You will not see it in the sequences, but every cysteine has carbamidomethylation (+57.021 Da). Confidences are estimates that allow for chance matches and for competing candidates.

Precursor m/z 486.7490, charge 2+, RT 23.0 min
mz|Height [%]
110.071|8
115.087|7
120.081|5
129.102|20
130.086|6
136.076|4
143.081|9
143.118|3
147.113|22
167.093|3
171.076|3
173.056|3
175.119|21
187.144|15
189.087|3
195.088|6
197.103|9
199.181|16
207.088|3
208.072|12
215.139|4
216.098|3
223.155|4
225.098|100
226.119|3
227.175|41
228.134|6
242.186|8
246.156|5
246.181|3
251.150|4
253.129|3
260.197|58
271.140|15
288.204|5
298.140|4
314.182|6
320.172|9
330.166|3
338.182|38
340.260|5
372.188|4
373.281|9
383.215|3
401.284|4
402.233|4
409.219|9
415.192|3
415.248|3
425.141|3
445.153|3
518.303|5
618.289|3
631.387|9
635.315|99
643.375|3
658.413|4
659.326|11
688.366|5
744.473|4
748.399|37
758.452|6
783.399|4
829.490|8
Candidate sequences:
1. SHLPEAYR, probability 0.95
Modifications: none | Calculated mass: 971.4825 Da | Observed mass: 971.483 Da
Interpreted peaks:
y1 +R: 175.12
y3 +AY: 409.22
y6 +LPE: 748.40
b2 +SH: 225.10
b3 +L: 338.18
b6 +PEA: 635.32
y5-NH3: 618.29
b2-H2O: 207.09
b3-H2O: 320.17
a2: 197.10
internal HL-CO: 223.16
internal HL: 251.15
internal PEA: 298.14
imm. H: 110.07
imm. Y: 136.08

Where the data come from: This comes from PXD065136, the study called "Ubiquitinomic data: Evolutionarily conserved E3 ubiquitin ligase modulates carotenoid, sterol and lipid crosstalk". The sample analysed here came from Phaffia rhodozyma. Sample conditions: strain: CBS 6938; genotype: wild type; material: cells; time: 12 h culture; extract: K-ε-GG ubiquitin remnant peptide enrichment. Digest: trypsin. The measurements used Q Exactive HF-X as the mass spectrometer and HCD for fragmentation.